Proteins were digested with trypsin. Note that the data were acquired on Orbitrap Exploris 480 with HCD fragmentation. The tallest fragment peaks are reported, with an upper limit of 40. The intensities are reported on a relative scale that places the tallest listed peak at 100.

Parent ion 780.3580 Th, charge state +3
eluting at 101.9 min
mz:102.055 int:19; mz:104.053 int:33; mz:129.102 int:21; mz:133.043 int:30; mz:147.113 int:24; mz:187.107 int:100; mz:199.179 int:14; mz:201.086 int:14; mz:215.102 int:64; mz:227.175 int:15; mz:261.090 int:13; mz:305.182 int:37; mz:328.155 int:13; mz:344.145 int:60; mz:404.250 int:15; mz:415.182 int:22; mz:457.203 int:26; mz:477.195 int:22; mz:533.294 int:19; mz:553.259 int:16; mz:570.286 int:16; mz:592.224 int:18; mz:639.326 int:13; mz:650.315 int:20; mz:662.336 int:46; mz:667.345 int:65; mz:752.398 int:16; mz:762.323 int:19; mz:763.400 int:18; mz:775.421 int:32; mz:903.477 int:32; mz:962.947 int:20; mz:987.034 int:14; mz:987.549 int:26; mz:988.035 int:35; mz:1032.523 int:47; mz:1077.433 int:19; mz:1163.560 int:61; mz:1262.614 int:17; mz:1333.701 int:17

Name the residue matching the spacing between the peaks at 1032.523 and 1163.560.
Here the gap is 131.037, a match for methionine (M) with its residue mass of 131.040.

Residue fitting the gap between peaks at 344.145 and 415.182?
A difference of 71.037 is observed; it matches alanine (A), residue mass 71.037.

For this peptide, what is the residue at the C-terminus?
It is lysine (K).

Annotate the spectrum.
y1 +K 147.113
y3 +SA 305.182
y4 +V 404.250
y5 +E 533.294
y6 +E 662.336
y7 +I 775.421
y8 +Q 903.477
y9 +E 1032.523
y10 +M 1163.560
y17++ 962.947
b2 +DV 215.102
b3 +E 344.145
b4 +A 415.182
b10 1077.433
y1-H2O 129.102
a2 187.107
internal EA 201.086
internal ME 261.090
internal PTYD 477.195
internal PTYDD 592.224
imm. E 102.055
imm. M 104.053

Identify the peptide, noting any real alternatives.
DVEAPTYDDAVMEQIEEVSAK
Conf.: 99%

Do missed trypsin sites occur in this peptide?
Zero missed sites.

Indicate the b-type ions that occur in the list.
b2, b3, b4 and b10.